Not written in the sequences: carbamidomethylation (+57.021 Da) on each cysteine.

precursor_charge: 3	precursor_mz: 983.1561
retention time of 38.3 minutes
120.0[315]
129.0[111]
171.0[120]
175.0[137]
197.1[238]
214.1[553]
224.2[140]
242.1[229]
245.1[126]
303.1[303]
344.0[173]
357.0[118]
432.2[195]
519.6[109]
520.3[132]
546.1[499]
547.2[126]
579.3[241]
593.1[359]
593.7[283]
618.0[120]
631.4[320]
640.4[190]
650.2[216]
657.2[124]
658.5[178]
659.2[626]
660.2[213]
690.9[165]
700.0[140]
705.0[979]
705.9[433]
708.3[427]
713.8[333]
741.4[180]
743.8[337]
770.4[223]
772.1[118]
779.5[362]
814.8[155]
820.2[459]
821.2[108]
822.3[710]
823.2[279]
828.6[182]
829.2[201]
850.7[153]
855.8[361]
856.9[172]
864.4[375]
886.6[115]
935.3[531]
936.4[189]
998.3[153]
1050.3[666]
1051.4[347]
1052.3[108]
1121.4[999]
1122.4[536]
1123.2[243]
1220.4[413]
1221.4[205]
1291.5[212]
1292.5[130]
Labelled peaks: 175.0 is y1 +R; 303.1 is y2 +Q; 432.2 is y3 +E; 546.1 is y4 +N; 659.2 is y5 +L; 822.3 is y6 +Y; 935.3 is y7 +L; 1050.3 is y8 +D; 1121.4 is y9 +A; 1220.4 is y10 +V; 1291.5 is y11 +A; 242.1 is b2 +QL; 640.4 is b12^2+; 713.8 is b13^2+ +F; 779.5 is b14^2+ +M; 829.2 is b15^2+ +V; 864.4 is b16^2+ +A; 770.4 is b14-H2O^2+; 214.1 is a2; 120.0 is Imm-F; 547.2 is y4 isotope; 660.2 is y5 isotope; 823.2 is y6 isotope; 936.4 is y7 isotope; 1051.4 is y8 isotope; 1122.4 is y9 isotope; 1221.4 is y10 isotope; 1292.5 is y11 isotope
Putative IDs: {"QLPM[Oxidation]VGPHFAANFMVAVADLYLNEQR": "medium", "QLPMVGPHFAANFM[Oxidation]VAVADLYLNEQR": "very low"}
Localization is not certain.
Protein's organism: Drosophila melanogaster; Measured neutral mass: 2946.446 Da

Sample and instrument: Species in the dataset: Drosophila melanogaster and Homo sapiens. The sample: strain: S2. Digestion was done with trypsin. Acquired on Orbitrap Fusion. Fragment masses are of low resolution, good to about 0.5 m/z.